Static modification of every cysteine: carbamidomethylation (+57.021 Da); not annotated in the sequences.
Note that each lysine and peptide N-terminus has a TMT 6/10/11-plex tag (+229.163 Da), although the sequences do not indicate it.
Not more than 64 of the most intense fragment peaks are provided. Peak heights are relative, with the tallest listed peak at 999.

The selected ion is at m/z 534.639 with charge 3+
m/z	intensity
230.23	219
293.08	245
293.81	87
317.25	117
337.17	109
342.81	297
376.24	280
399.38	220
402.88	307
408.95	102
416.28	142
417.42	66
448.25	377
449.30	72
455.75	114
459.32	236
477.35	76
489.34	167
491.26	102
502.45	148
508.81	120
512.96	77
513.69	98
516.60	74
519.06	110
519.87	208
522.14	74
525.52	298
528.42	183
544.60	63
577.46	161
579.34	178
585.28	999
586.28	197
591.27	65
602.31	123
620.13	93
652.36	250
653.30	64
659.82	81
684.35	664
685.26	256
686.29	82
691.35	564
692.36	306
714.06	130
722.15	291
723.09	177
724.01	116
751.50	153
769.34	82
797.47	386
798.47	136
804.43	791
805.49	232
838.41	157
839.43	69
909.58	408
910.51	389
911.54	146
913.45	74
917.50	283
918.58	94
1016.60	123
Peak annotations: {"342.81": "y5 2+", "399.38": "y6 2+", "402.88": "b6 2+", "448.25": "y3", "449.30": "y3 13C", "455.75": "y7 2+", "459.32": "b7 2+", "491.26": "y8 2+", "508.81": "b8 2+", "528.42": "precursor-H2O 3+", "577.46": "b9 2+", "585.28": "y4", "586.28": "y4 13C", "602.31": "b4-H2O", "684.35": "y5", "685.26": "y5 13C", "691.35": "b5", "692.36": "b5 13C", "714.06": "b11 2+", "797.47": "y6", "798.47": "y6 13C", "804.43": "b6", "805.49": "b6 13C", "917.50": "b7", "918.58": "b7 13C", "1016.60": "b8"}
Plausible peptides: {"TTTSAIIVHCLR picked at isotope +1": 0.90, "FFCLLCKR": 0.05}
The fragments do not clearly separate these candidates.
Modified residues: only the fixed ones; Molecular formula: C66[13C]4H122N19[15N]O20S; Monoisotopic mass: 1599.8970 Da; Matched intensity: 57%; Observed mass: 1600.895 Da (M+1 peak); Residues the ladder does not order: T1-S4, C10-L11

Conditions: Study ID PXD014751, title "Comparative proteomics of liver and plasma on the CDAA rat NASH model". Material from Rattus norvegicus was analysed. For digestion, trypsin was used. Acquisition details: instrument Orbitrap Fusion Lumos, fragmentation CID. MS2 resolution: low (0.5 m/z tolerance).